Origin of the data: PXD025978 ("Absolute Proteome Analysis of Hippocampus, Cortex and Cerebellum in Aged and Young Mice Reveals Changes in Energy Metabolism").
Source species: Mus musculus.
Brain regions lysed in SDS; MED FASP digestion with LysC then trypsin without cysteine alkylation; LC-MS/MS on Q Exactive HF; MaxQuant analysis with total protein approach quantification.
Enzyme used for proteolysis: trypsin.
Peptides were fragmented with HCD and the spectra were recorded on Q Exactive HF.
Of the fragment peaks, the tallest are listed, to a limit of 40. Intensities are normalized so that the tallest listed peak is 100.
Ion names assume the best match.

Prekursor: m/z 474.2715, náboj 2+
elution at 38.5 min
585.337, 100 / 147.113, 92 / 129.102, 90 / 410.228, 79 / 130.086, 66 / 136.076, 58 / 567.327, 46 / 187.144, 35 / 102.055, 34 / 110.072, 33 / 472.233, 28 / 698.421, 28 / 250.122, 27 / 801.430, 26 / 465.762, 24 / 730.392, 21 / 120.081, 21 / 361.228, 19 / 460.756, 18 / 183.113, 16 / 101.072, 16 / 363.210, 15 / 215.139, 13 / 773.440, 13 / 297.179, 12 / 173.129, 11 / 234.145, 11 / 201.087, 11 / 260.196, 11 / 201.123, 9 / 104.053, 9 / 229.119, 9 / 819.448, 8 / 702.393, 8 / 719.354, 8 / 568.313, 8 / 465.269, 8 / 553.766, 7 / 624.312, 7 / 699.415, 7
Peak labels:
129.10,y1-H2O
130.09,y1-NH3
147.11,y1
173.13,IS-CO internal
183.11,IS-H2O internal
201.12,IS internal
229.12,DL internal
250.12,y2
363.21,y3
465.27,precursor-H2O++
465.76,precursor-NH3++
567.33,b5-H2O
568.31,b5-NH3
585.34,b5
698.42,b6
773.44,a7
801.43,b7
Putative peptide: RIISDLCK - 0.90
Mods: none
Chemical formula: C40H74N12O12S
Precursor error: +1.5 ppm
Matched intensity: 55%
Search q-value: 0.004
Protein: Ubiquitin-conjugating enzyme E2 Q1 (Ube2q1, Q7TSS2)
Protein positions: 151-158
Observed mass: 946.528 Da